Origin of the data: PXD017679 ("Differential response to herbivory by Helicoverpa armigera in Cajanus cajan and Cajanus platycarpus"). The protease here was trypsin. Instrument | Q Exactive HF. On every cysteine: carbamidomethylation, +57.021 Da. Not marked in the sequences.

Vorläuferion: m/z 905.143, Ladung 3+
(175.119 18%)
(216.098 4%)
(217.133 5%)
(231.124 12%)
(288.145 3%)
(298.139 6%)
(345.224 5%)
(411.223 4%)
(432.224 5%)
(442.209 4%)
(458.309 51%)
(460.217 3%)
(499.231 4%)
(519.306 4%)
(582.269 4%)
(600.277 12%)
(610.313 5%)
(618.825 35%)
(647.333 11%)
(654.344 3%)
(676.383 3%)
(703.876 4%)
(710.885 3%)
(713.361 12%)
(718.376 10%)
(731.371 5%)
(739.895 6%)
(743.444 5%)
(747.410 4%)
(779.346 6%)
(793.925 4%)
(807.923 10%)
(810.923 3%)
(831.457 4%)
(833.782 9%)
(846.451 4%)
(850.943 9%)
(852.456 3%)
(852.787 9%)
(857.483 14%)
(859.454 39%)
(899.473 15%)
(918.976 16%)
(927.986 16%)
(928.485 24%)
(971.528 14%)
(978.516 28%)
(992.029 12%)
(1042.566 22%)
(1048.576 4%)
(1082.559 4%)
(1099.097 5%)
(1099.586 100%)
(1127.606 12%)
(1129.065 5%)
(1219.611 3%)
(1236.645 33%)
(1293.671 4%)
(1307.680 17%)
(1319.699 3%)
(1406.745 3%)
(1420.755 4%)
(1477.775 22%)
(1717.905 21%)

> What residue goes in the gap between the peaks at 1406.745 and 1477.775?
A difference of 71.030 is observed; it matches alanine (A), residue mass 71.037.

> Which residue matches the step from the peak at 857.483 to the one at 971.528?
The distance between the peaks is 114.045, which fits the residue mass of asparagine (N), 114.043.

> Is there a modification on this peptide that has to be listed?
Negative.

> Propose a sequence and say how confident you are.
TGGPFGTIKHPAELAHGANNGLDIAVR 99%

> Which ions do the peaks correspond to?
[(175.119, "y1+"), (216.098, "b3+"), (298.139, "internal-PAE"), (345.224, "y3+"), (411.223, "internal-PAEL"), (432.224, "a5+"), (442.209, "b5-H2O+"), (458.309, "y4+"), (460.217, "b5+"), (499.231, "b6-H2O+"), (600.277, "b7-H2O+"), (610.313, "y12-NH3++"), (618.825, "y12++"), (647.333, "b13++"), (654.344, "y13++"), (703.876, "b14++"), (710.885, "y14++"), (713.361, "b8-H2O+"), (731.371, "b8+"), (743.444, "y7+"), (807.923, "b16++"), (810.923, "y16++"), (850.943, "y17-NH3++"), (852.456, "y25+++"), (852.787, "y25+++ isotope"), (857.483, "y8+"), (899.473, "p-NH3+++"), (918.976, "y18-H2O++"), (927.986, "y18++"), (928.485, "y18++ isotope"), (971.528, "y9+"), (978.516, "b10-H2O+"), (992.029, "y19++"), (1042.566, "y10+"), (1048.576, "y20++"), (1082.559, "y11-NH3+"), (1099.097, "y21++"), (1099.586, "y11+"), (1127.606, "y22++"), (1219.611, "y12-NH3+"), (1236.645, "y12+"), (1293.671, "b13+"), (1307.680, "y13+"), (1406.745, "b14+"), (1420.755, "y14+"), (1477.775, "b15+"), (1717.905, "y17+")]